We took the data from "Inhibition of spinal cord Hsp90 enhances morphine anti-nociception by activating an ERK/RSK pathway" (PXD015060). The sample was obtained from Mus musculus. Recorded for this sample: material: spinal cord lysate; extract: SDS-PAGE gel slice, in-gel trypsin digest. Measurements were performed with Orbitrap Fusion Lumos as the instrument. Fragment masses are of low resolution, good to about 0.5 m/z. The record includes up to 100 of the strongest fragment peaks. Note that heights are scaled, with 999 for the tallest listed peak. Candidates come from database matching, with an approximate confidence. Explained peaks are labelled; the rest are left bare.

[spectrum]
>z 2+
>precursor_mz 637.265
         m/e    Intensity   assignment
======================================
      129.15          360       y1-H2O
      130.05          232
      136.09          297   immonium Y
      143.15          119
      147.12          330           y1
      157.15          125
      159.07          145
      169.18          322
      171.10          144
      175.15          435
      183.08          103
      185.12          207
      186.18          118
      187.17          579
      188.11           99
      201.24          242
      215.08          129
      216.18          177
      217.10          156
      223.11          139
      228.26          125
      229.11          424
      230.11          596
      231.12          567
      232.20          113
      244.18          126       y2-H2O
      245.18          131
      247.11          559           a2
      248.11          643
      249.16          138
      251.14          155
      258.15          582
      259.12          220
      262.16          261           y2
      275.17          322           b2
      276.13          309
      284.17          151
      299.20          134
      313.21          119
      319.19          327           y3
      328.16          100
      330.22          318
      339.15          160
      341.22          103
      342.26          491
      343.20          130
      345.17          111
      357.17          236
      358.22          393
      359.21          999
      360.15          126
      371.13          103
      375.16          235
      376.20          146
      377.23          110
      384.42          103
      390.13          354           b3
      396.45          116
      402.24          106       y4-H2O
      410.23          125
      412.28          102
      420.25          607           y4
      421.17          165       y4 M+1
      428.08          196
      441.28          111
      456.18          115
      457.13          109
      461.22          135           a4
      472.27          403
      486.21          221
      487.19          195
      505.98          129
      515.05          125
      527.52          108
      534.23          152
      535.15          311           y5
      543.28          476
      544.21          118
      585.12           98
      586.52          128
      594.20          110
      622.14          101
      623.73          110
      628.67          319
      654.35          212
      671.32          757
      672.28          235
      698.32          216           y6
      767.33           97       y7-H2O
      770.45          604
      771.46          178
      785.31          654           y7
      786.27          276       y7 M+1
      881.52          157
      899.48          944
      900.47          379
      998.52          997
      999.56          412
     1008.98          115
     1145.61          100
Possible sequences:
  [-17.0265]-QYDVSYDTGDK (confidence 99%)
Mods: ammonia loss on the N-terminus | Theoretical neutral mass: 1272.5146 Da | Share of listed intensity explained: 21% | Backbone bonds with an ion: 9 of 10 | From protein: Glutamate decarboxylase 1 (Gad1, P48318) | Species: Mus musculus | Observed mass: 1272.515 Da